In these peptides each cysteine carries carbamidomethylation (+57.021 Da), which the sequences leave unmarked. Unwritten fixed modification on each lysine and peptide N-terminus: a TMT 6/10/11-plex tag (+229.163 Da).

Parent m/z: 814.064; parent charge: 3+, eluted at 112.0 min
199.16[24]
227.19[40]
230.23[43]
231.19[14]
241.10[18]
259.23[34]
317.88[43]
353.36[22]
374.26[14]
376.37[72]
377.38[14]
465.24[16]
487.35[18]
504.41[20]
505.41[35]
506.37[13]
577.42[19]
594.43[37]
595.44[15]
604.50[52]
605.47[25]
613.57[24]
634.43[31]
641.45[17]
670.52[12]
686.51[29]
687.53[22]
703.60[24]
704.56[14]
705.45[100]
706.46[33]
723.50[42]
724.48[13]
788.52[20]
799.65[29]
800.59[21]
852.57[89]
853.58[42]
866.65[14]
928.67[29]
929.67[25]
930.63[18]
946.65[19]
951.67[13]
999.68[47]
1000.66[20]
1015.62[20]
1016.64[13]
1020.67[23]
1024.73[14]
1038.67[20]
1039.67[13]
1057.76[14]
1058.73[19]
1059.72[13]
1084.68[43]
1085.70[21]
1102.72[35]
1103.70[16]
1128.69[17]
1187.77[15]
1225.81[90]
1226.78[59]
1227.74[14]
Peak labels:
317.88  b3++
376.37  y1
377.38  y1 iso1
487.35  b2
577.42  y2-NH3
594.43  y2
595.44  y2 iso1
613.57  y7++
634.43  b3
705.45  b4
706.46  b4 iso1
723.50  y3
724.48  y3 iso1
852.57  y4 or b5
999.68  y5
1000.66  y5 iso1
1015.62  b6
1016.64  b6 iso1
1102.72  b7
1103.70  b7 iso1
1128.69  y6
1225.81  y7
1226.78  y7 iso1
Likeliest peptide: QEM[Oxidation]AFYSLPEFEEW[Dioxidation]K 90%
Calculated monoisotopic mass: 2439.1710 Da
Backbone bonds with an ion: 11 of 14
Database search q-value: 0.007
Species: Homo sapiens
Observed mass: 2439.170 Da
Stretches of unproven order: Q1-E2, F5-Y6, F11-E12

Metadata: This sample is of Homo sapiens origin. Peptides were produced with trypsin as the protease. Instrument = Orbitrap Fusion; fragmentation = HCD. MS2 resolution: low (0.5 m/z tolerance).